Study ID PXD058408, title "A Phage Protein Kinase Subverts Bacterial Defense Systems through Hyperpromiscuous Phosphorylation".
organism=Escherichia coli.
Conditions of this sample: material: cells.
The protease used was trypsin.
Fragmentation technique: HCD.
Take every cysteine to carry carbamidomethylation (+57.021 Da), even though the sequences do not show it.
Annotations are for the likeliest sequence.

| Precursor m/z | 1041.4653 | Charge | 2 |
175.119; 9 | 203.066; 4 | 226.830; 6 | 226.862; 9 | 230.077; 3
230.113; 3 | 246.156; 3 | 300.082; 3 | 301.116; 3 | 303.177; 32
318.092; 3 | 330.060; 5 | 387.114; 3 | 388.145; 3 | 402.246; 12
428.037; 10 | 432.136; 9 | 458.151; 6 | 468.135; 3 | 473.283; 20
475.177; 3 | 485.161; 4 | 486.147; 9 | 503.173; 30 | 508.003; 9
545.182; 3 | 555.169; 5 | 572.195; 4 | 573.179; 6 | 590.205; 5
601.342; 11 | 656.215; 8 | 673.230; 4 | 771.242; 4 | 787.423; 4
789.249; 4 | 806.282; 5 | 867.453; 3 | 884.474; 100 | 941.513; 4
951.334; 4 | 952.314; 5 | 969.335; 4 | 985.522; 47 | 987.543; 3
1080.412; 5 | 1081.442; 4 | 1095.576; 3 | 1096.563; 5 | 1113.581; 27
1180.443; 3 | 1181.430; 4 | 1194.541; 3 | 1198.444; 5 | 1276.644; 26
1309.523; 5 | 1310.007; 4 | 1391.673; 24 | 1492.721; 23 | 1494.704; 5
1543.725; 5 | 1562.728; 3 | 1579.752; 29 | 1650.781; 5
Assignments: y1 = 175.119, y2 = 246.156, y3 = 303.177, y4 = 402.246, y5 = 473.283, y6 = 601.342, y7 = 787.423, y8 = 884.474, y9 = 985.522, y10 = 1113.581, y11 = 1276.644, y12 = 1391.673, y13 = 1492.721, y14 = 1579.752, y15 = 1650.781, b2 = 203.066, b3 = 318.092, b4 = 432.136, b5 = 503.173, b6 = 590.205, b8 = 806.282, b9 = 969.335, b11 = 1198.444, y8-17 = 867.453, y10-18 = 1095.576, y10-17 = 1096.563, y14-17 = 1562.728, b3-18 = 300.082, b5-18 = 485.161, b5-17 = 486.147, b6-18 = 572.195, b6-17 = 573.179, b8-17 = 789.249, b9-18 = 951.334, b9-17 = 952.314, b11-18 = 1180.443, b11-17 = 1181.430, a5 = 475.177, DN internal = 230.077, QT internal = 230.113, DNA internal = 301.116, SDNA internal = 388.145
Proposed sequence: DSDNASTDYQTPWQAVGAR (very high, 99%)
Mods: none
Mass error: +3.6 ppm
Explained intensity: 82%
Order not fixed by the main ion series: D1-S2